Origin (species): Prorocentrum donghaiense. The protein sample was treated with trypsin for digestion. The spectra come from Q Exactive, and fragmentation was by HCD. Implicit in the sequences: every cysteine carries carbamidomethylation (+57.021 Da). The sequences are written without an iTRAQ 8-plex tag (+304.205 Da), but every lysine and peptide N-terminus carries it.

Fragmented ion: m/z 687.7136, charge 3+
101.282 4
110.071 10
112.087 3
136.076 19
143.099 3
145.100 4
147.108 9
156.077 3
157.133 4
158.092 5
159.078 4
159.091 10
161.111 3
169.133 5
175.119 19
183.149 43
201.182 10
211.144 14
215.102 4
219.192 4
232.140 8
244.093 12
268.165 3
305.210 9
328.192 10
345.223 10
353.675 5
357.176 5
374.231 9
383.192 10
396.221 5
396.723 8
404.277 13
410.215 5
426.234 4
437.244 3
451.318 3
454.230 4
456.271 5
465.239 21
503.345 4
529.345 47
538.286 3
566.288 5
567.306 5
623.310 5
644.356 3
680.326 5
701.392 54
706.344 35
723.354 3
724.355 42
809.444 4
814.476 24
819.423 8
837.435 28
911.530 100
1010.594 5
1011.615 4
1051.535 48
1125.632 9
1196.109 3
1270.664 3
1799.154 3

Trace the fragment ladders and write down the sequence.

In neutral form, the 3+ precursor at m/z 687.7136 has a mass of 2060.119 Da.

Take water plus a proton (19.018) as the start and read the y series from the C-terminus:
y1 175.119: +156.101 = R
y2 232.140: +57.021 = G
y3 345.223: +113.083 = L/I
y5 529.345: +184.122 = a gap that may be A + L/I (this step gives no order)
y7 701.392: +172.047 = a gap that may be D + G (this step gives no order)
y8 814.476: +113.084 = L/I
y9 911.530: +97.054 = P
y10 1010.594: +99.064 = V
y11 1125.632: +115.038 = D
Last y ion to whole peptide (MH+): 935.49 = residues left unassigned

b ions, from the N-terminus, starting at a proton (1.007):
b1 465.239: +464.232 = C(+57.02) with the terminal +304.21
b2 566.288: +101.049 = T
b3 623.310: +57.022 = G
b4 724.355: +101.045 = T
b5 837.435: +113.080 = L/I
b7 1051.535: +214.100 = a gap that may be D + V (this step gives no order)

Between the cleavages of b 837.435 and y 1125.632, by the precursor mass: 99.07 = V

From these steps alone: CTGTLVDVPL<172.047><184.122>LGR. L stands for leucine or isoleucine, which have the same mass.

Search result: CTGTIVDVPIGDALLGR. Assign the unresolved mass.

172.047 = GD (calculated 172.048)
184.122 = AL (calculated 184.121)
The whole peptide comes to 2060.124 Da, against 2060.119 measured.

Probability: 0.99
Peak labels: 911.530 (y(9)), 701.392 (y(7)), 1051.535 (b(7)), 529.345 (y(5)), 183.149 (int PI-28), 724.355 (b(4)), 706.344 (b(4)-18), 837.435 (b(5)), 814.476 (y(8)), 465.239 (b(1)), 175.119 (y(1)), 211.144 (int PI), 244.093 (int GDA), 328.192 (y(3)-17), 345.223 (y(3)), 383.192 (int PIGD), 305.210 (whole tag), 1125.632 (y(11)), 819.423 (b(5)-18), 232.140 (y(2)), 357.176 (int IGDA), 1010.594 (y(10)), 623.310 (b(3)), 158.092 (y(1)-17), 456.271 (y(9)^2), 566.288 (b(2)), 215.102 (int VD), 159.078 (int TG), 809.444 (a(5)), 454.230 (int PIGDA), 112.087 (immonium R-17), 268.165 (int PIG), 437.244 (a(1))